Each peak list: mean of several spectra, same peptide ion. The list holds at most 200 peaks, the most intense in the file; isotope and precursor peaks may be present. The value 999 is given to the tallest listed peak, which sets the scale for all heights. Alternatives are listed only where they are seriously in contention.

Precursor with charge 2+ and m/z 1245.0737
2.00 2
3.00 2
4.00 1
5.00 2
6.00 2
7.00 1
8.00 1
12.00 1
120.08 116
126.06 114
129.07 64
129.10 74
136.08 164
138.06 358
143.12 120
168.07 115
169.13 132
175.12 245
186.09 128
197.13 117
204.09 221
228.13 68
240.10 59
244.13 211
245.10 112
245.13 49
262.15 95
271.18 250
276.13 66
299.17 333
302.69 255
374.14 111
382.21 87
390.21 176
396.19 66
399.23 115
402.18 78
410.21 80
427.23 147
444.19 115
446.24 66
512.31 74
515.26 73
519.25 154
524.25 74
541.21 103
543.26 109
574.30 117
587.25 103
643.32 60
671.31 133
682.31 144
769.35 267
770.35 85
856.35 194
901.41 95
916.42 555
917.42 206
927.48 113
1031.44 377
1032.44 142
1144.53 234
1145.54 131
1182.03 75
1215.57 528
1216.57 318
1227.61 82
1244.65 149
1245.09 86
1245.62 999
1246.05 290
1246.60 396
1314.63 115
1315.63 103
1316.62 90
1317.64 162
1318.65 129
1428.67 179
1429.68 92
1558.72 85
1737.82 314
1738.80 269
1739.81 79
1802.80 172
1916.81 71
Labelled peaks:
mz,ion
175.12,y1
262.15,y2
390.21,y3
519.25,y4
682.31,y5
769.35,y6
916.42,y7
1031.44,y8
1144.53,y9
1215.57,y10
1314.63,y11
1428.67,y12
901.41,y15^2+
129.07,b2
186.09,b3
299.17,b4
427.23,b5
574.30,b6
245.13,y2-NH3
1737.82,y15-CH4SO
410.21,b5-NH3
671.31,b7-NH3
271.18,a4
245.10,int. PM[Oxidation]
276.13,int. QF
374.14,int. PM[Oxidation]E
399.23,int. VALD
446.24,int. GLQF
587.25,int. PM[Oxidation]ENV
120.08,immonium F
136.08,immonium Y
770.35,y6 M+1
917.42,y7 M+1
1032.44,y8 M+1
1145.54,y9 M+1
1216.57,y10 M+1
1315.63,y11 M+1
1316.62,y11 M+2
1429.68,y12 M+1
1738.80,y15-CH4SO M+1
1739.81,y15-CH4SO M+2
Rank 1: GAGLQFNPM[Oxidation]ENVALDFSYEQSR (99%)
Modified residues: oxidation on M9
Molecular formula: C108H161N29O37S
Share of listed intensity explained: 56%
Bonds covered: 18 of 21
Source protein: Outer membrane protein X (ompX, P0A917)
Location: 133-154
Species: Escherichia coli
Residues the ladder does not order: G1-A2, P8-E10

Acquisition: This one is from Escherichia coli. Precursors were fragmented using HCD.